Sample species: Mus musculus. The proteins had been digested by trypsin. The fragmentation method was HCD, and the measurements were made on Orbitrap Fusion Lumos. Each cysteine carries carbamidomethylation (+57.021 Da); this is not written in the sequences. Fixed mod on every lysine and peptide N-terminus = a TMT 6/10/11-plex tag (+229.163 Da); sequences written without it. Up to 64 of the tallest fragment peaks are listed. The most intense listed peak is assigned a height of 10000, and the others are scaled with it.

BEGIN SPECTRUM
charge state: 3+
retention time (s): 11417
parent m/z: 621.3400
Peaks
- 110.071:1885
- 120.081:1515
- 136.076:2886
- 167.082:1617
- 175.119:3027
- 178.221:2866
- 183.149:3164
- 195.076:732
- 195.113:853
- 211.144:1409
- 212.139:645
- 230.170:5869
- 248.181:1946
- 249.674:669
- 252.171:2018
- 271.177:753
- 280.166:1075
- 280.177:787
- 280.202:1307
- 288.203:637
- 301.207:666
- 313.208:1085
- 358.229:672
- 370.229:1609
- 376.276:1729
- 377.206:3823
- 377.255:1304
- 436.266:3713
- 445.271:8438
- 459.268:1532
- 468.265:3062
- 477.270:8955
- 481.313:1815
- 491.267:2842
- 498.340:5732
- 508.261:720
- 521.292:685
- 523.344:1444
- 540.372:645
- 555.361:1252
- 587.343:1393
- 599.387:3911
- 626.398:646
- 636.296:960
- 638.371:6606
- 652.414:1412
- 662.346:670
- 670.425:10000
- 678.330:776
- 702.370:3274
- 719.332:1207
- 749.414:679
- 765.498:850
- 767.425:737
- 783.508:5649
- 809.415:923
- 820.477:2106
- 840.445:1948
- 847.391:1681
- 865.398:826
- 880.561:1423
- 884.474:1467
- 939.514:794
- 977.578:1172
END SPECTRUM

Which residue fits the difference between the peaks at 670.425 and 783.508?
Gap: 113.083 | Match: leucine or isoleucine (L/I) | Residue mass: 113.084

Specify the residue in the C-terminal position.
Residue: arginine (R).

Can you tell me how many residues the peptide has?
It has 14 residues.

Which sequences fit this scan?
M(+15.99)PLDLS(+79.97)PLATPIIR
Conf.: secure, 99%

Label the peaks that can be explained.
670.425: y6, 638.371: b4-CH4SO, 230.170: intact tag, 498.340: y4, 783.508: y7, 599.387: y5, 377.206: b1, 702.370: b4, 175.119: y1, 481.313: y4-NH3, 884.474: b6-H3PO4, 523.344: b3-CH4SO, 880.561: y8, 652.414: y6-H2O, 587.343: b3, 765.498: y7-H2O, 271.177: y2-NH3, 249.674: y4²⁺, 288.203: y2